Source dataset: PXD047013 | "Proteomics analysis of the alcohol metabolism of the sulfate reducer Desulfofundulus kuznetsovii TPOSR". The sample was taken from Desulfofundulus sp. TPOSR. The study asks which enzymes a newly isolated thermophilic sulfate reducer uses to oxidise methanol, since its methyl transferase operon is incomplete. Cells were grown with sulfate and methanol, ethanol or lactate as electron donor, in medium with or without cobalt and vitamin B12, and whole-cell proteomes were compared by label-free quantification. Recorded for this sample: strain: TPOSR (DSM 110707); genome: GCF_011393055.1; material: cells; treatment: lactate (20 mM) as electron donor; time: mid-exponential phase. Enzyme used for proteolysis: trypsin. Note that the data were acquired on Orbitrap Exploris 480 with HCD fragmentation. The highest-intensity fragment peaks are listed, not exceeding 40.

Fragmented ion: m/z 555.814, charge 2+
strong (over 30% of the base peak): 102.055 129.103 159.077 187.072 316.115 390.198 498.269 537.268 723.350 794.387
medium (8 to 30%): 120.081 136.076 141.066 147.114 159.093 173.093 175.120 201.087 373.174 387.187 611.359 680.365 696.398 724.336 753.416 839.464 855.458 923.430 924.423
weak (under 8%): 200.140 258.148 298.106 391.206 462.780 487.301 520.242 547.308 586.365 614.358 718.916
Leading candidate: TGLDLIPPER
Confidence: confident
PTMs: none
Elemental formula: C49H83N13O16
Explained intensity: 32%
Bonds covered: 6 of 9
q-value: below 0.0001
From protein: 3'-5' exonuclease DinG (dinG, A0A1M6DII0)
Neutral mass: 1109.613 Da
Assignments: imm. E 102.055; b2-H2O+ 141.066; b2+ 159.077; y1+ 175.120; b4+ 387.187; y4+ 498.269; y5+ 611.359; y7+ 839.464